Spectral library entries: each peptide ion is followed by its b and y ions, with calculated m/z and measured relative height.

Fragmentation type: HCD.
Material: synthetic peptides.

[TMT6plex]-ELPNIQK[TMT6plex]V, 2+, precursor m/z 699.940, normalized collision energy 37
359.213	100	b1
472.297	67	b2
475.344	19	y2
603.403	19	y3
641.400	14	b7²⁺
683.393	14	b4
716.487	10	y4
796.477	10	b5
830.530	5	y5
924.535	10	b6
927.582	57	y6
1040.667	14	y7

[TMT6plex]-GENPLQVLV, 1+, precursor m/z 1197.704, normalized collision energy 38
231.170	1	y2
287.192	13	b1
416.234	47	b2
530.277	100	b3
627.330	46	b4
740.414	47	b5
868.473	74	b6
967.541	17	b7
1080.625	3	b8

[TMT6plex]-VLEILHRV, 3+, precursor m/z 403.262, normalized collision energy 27
206.127	15	y3²⁺
262.669	16	y4²⁺
274.187	6	y2
319.211	9	y5²⁺
329.239	17	b1
411.246	83	y3
440.274	2	y7²⁺
442.323	30	b2
524.330	66	y4
571.365	100	b3
637.414	11	y5
684.449	41	b4
766.457	3	y6
797.533	2	b5

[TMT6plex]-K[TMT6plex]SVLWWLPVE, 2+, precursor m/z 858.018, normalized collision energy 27
247.129	2	y2
344.182	57	y3
457.266	9	y4
536.850	9	b5²⁺
629.889	34	b6²⁺
686.431	100	b7²⁺
734.958	3	b8²⁺
784.492	12	b9²⁺
886.613	2	b4
1072.692	2	b5
1258.771	4	b6
1371.855	10	b7

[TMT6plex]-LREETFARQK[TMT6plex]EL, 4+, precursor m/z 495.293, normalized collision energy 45
132.102	26	y1
250.181	48	b2²⁺
314.703	19	b3²⁺
343.254	75	b1
379.224	47	b4²⁺
429.748	59	b5²⁺
487.303	49	y6²⁺
503.282	67	b6²⁺
538.801	70	b7²⁺
560.837	36	y7²⁺
611.361	100	y8²⁺
616.851	31	b8²⁺
618.402	46	y3
680.880	42	b9²⁺
740.404	37	y10²⁺
746.461	31	y4